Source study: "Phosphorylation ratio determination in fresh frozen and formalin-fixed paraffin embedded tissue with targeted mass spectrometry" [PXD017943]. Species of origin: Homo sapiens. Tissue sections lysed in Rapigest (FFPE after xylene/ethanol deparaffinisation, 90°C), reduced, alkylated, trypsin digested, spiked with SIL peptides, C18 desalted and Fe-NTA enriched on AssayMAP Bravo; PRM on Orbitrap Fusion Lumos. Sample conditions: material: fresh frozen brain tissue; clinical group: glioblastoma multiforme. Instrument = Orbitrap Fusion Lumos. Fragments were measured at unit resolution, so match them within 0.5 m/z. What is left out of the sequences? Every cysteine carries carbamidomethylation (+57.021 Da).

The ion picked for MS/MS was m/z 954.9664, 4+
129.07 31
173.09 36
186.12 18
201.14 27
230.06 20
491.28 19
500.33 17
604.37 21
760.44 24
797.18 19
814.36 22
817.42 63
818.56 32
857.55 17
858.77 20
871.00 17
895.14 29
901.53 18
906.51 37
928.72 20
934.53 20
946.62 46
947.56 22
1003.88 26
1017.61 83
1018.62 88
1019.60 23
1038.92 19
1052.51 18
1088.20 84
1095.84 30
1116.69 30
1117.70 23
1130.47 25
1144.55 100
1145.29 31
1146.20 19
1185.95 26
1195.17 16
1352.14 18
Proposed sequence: no confident match